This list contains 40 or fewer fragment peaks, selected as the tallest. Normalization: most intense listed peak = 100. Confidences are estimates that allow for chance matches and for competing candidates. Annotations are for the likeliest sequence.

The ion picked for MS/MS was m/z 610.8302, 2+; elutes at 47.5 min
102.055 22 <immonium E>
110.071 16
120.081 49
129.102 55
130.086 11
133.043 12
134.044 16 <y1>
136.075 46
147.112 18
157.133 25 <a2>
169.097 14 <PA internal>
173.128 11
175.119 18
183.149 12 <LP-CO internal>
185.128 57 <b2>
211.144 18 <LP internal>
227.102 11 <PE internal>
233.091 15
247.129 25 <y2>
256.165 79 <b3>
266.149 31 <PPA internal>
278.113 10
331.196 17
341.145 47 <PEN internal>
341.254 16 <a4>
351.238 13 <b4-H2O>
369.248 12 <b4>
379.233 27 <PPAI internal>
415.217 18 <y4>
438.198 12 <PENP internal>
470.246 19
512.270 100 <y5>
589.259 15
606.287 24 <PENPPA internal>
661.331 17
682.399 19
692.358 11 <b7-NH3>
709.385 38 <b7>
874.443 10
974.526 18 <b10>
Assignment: LAALPENPPAID
Confidence: 99%
Mods: none
Chemical formula: C55H89N13O18
Intensity explained: 64%
From protein: ATP synthase peripheral stalk subunit d, mitochondrial (ATP5PD, O75947)
Residues: 42-53
Species: Homo sapiens
Neutral mass: 1219.646 Da
Peptide ends: one end was not made by the enzyme

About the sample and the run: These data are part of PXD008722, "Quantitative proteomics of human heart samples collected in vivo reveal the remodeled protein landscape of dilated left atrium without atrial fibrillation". Sample: Homo sapiens. Conditions of this sample: material: right atrium biopsy; clinical group: mitral valve regurgitation; fraction: 2. Peptides were generated by digestion with trypsin. Instrument used: Q Exactive. Fragmentation used: HCD.